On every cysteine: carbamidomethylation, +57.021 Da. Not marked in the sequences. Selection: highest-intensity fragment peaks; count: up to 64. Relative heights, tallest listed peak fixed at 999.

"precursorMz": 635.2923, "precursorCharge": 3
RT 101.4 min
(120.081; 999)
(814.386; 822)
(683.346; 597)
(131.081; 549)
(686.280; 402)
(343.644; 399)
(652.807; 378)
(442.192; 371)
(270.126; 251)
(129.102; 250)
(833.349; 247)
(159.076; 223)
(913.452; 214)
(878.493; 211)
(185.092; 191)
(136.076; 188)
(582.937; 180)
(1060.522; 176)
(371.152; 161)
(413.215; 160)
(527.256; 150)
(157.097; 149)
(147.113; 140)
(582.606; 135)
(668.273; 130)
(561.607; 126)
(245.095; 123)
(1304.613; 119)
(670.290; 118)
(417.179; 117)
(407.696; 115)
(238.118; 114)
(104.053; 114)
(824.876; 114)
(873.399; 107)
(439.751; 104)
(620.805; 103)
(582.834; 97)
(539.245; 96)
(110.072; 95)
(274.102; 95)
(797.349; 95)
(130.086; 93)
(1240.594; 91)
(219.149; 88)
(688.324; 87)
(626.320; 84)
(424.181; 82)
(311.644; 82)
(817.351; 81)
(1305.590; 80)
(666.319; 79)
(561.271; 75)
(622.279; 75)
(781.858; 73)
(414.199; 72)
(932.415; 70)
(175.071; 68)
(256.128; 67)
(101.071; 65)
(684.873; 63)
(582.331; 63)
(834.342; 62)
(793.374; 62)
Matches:
- SAPSADAPM[Oxidation]FVMGVNHEK (confidence 75%)
- SAPSADAP[Oxidation]MFVMGVNHEK (confidence 20%)
Source protein: Glyceraldehyde-3-phosphate dehydrogenase (GAPDH, P04406)
Protein positions: 122-139
Observed mass: 1902.855 Da
Ion assignments under the best match: immonium M 104.053; immonium H 110.072; immonium F 120.081; y1-H2O 129.102; y1-NH3 130.086; a2 131.081; y1 147.113; int. GV 157.097; b2 159.076; int. PS 185.092; b3-H2O 238.118; int. PM[Oxidation] 245.095; b3 256.128; int. SAD 274.102; int. PSAD 371.152; y7^2 407.696; y3 413.215; b5 414.199; int. PSADA 442.192; y4 527.256; int. PSADAP 539.245; y16^3 582.606; y16^3 iso1 582.937; y11-CH4SO^2 620.805; y5 626.320; y11^2 652.807; y6-NH3 666.319; y6 683.346; y12^2 688.324; y7 814.386; y15^2 824.876; y16^2 873.399; y8 913.452; y9 1060.522; y11 1304.613

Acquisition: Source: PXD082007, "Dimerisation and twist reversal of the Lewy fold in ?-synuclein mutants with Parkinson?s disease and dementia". Species: Homo sapiens. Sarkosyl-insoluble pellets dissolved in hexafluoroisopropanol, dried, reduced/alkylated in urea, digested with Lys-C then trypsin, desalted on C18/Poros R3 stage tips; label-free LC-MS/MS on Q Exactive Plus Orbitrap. The protein sample was treated with trypsin for digestion. The fragments were produced by HCD.